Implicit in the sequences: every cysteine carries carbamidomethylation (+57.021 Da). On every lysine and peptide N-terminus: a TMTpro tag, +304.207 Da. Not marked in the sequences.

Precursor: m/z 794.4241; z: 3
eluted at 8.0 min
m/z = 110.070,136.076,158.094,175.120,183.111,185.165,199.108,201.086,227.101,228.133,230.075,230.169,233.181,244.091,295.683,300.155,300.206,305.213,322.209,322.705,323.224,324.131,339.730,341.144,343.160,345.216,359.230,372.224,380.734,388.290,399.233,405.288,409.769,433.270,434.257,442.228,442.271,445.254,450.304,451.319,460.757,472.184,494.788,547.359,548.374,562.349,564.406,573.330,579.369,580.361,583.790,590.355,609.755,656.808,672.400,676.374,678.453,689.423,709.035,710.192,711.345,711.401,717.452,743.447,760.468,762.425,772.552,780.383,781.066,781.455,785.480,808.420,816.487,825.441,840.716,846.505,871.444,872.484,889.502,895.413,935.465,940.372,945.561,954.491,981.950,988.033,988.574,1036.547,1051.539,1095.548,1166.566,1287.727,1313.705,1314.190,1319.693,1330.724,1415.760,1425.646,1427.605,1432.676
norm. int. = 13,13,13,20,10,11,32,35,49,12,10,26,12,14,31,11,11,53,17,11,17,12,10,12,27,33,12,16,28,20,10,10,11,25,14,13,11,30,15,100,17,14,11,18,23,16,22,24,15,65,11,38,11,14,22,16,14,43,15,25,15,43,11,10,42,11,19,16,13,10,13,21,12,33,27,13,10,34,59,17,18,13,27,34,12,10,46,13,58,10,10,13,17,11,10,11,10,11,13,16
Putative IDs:
1. QR[+0.9840]VAEVLNDPENMEK (prob. 0.90)
Elemental formula: C89[13C]14H171N23[15N]4O34S
Mass error: -2.0 ppm
Share of listed intensity explained: 58%
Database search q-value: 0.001
Protein's organism: Homo sapiens
Neutral mass: 2380.250 Da
Annotated peaks:
199.108	PE-CO internal
201.086	AE internal
227.101	PE internal
228.133	LN internal
230.075	ND internal
244.091	EN internal
295.683	b2^2
300.155	VAE internal
305.213	whole tag
341.144	PEN internal
343.160	LND internal
345.216	b3^2
372.224	b4-NH3^2
380.734	b4^2
433.270	b1
442.228	VLND internal
445.254	b5^2
451.319	y1
472.184	PENM internal
494.788	b6^2
562.349	y2-H2O
573.330	b2-NH3
580.361	y2
583.790	y7^2
590.355	b2
672.400	b3-NH3
689.423	b3
711.401	y3
760.468	b4
808.420	y4-NH3
825.441	y4
872.484	b5-NH3
889.502	b5
954.491	y5
988.574	b6
1051.539	y6
1166.566	y7
1313.705	b9-NH3
1330.724	b9

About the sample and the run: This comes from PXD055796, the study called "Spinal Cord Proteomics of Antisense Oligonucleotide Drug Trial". Source species: Homo sapiens. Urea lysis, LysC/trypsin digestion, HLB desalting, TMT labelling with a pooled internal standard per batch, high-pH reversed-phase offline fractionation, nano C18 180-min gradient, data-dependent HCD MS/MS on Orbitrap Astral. Sample conditions: run type: fraction series; material: spinal cord tissue; extract: high-pH reversed-phase peptide fraction; fraction: 54. Proteins were digested with trypsin. Run on Orbitrap Astral, fragmented with HCD.